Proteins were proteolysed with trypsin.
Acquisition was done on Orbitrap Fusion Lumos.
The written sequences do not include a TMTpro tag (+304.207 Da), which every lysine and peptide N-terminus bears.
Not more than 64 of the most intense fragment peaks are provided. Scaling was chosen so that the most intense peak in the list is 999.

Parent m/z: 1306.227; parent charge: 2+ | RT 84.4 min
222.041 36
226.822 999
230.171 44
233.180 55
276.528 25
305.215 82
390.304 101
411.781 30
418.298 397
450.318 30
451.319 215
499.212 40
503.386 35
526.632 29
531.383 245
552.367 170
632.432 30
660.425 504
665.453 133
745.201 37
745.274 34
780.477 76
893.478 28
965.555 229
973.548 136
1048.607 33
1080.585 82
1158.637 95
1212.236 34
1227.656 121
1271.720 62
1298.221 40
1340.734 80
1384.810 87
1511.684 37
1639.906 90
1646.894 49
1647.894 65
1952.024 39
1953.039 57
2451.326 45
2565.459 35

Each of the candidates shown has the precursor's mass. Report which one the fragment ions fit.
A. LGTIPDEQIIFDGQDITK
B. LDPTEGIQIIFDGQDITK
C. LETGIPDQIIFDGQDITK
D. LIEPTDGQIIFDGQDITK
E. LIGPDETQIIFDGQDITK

It is D, LIEPTDGQIIFDGQDITK. Number of matched b and y ions: 13 for A, 13 for B, 13 for C, 17 for D and 14 for E.

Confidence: very high
Fragment assignments: 660.43 = b3; 418.30 = b1; 531.38 = b2; 965.56 = y6; 451.32 = y1; 552.37 = y2; 973.55 = b6; 665.45 = y3; 1227.66 = y8; 390.30 = a1; 1158.64 = b8; 1384.81 = b10; 305.22 = cleaved tag; 1080.59 = y7; 1340.73 = y9; 780.48 = y4; 1647.89 = b12 M+1; 1271.72 = b9; 1953.04 = y15 M+1; 1646.89 = b12; 499.21 = PTDGQ internal; 1952.02 = y15; 503.39 = a2; 632.43 = a3